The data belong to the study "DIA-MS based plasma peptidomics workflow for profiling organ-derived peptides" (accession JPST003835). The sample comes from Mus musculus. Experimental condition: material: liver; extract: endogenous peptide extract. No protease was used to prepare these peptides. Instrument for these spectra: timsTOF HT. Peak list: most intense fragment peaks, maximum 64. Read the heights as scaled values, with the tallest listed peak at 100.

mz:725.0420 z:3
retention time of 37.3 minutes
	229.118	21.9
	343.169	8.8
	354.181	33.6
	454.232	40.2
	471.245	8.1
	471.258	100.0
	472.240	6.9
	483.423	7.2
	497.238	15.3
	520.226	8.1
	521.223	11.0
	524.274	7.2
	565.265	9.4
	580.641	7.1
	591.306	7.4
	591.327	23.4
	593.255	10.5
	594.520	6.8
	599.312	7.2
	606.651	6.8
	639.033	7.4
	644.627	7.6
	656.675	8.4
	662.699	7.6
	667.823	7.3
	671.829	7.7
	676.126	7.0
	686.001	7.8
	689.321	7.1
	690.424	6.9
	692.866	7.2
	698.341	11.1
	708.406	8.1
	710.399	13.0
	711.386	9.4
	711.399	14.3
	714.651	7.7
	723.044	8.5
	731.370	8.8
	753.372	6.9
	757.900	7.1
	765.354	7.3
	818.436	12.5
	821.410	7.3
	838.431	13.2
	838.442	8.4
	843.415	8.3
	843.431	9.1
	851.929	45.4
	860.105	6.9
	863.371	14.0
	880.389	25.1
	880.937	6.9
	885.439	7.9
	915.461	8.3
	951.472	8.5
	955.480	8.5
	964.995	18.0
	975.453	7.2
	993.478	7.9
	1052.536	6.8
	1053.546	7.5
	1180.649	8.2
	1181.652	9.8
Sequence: GMVSYLNDLPSQRIQPQQV - 0.90
Theoretical neutral mass: 2172.0997 Da
Precursor error: +2.0 ppm
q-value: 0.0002
Precursor neutral mass: 2172.104 Da
Order not shown by the fragments: G1-Y5, L6-N7, P10-R13, P16-V19
Fragment ions: 471.258 y4, 599.312 y5, 1180.649 y10, 818.436 y14(2+), 765.354 b7, 880.389 b8, 993.478 b9, 731.370 b13(2+), 851.929 b15(2+), 229.118 y2-17, 454.232 y4-17, 520.226 b5-18, 863.371 b8-17, 975.453 b9-18, 843.415 b15-17(2+), 955.480 b17-18(2+), 354.181 int(QPQ), 710.399 int(PSQRIQ), 1181.652 y10 iso1